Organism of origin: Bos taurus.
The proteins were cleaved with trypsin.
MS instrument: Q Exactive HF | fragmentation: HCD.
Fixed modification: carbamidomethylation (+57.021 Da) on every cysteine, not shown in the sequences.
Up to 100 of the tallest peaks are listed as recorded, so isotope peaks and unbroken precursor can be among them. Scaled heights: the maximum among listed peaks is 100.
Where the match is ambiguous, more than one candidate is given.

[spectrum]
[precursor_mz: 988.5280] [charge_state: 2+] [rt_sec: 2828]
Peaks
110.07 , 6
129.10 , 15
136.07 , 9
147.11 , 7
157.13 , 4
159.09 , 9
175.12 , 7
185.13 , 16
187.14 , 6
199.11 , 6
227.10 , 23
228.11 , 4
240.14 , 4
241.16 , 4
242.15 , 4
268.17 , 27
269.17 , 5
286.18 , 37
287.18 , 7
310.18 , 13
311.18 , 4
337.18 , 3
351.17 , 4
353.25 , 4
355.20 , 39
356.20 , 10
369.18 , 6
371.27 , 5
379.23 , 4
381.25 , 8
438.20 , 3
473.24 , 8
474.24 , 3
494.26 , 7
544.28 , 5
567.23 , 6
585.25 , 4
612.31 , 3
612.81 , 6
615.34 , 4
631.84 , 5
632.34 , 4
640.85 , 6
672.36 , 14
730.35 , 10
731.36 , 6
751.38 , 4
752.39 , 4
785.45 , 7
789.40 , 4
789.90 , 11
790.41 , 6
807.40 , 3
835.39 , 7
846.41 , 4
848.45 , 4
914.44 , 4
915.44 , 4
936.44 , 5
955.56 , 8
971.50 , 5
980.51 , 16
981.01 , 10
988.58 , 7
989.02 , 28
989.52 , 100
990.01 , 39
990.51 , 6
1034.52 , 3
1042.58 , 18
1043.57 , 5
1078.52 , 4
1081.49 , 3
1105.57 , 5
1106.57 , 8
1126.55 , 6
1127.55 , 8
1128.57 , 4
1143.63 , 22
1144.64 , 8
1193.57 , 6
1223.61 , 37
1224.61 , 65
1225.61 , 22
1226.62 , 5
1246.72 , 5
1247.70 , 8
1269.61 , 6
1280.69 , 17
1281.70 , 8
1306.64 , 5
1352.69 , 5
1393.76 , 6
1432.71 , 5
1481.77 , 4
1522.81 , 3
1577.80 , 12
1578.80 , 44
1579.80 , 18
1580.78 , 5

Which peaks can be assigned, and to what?
internal PEK 355.20; y10 1223.61; b3 286.18; b3-H2O 268.17; b2 185.13; y1-H2O 129.10; y2 310.18; y13 1577.80; internal PEK M+1 356.20; y5 730.35; Imm-W 159.09; Imm-Y 136.07; y3 473.24; y9 M+1 1127.55; b4-H2O 381.25; internal PPAID 494.26; y1 147.11; b3 M+1 287.18; y5 M+1 731.36; y9 1126.55; y4 544.28; b3-H2O M+1 269.17; y2 M+1 311.18; internal PPAI 379.23; a2 157.13; y13²⁺ 789.40; b12-NH3²⁺ 615.34; y3 M+1 474.24; y10²⁺ 612.31; internal PEK-H2O 337.18

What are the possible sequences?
{"LATLPEKPPAIDWAYYK": "99%"}